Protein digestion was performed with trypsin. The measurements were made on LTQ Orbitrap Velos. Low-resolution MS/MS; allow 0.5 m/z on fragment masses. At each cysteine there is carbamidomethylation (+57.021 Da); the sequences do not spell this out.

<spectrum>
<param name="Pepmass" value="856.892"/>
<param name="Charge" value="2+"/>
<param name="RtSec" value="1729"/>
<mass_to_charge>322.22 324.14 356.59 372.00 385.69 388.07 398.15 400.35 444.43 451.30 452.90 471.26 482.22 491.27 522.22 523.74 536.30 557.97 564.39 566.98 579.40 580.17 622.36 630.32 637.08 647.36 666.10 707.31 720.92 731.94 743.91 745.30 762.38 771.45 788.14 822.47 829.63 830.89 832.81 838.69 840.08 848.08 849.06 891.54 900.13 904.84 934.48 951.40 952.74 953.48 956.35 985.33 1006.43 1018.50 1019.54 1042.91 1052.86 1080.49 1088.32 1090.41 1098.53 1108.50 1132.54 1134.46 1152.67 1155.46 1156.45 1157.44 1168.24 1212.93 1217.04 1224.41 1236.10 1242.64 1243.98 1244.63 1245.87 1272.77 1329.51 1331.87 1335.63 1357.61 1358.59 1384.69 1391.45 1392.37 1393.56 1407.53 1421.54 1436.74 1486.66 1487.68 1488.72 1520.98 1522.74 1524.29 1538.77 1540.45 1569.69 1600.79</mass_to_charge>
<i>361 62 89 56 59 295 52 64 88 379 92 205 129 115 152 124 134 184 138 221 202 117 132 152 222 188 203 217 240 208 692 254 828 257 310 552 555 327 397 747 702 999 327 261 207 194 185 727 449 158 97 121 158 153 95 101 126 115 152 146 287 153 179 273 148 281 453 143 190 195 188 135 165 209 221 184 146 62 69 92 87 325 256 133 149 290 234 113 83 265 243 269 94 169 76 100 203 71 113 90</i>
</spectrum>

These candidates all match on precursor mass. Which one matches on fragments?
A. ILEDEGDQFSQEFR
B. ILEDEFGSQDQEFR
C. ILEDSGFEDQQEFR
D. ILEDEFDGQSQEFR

Best fit: C
Match counts for b and y ions: 14 for A, 15 for B, 21 for C and 13 for D.

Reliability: 0.99
Fragment matches:
322.22,y2
451.30,y3
579.40,y4
707.31,y5
822.47,y6
951.40,y7
1098.53,y8
1155.46,y9
1242.64,y10
1357.61,y11
1486.66,y12
743.91,y12^2+
471.26,b4
762.38,b7
891.54,b8
1006.43,b9
1134.46,b10
1538.77,b13
1080.49,y8-H2O
1244.63,b11-H2O
848.08,precursor-H2O^2+
1358.59,y11 iso1
1487.68,y12 iso1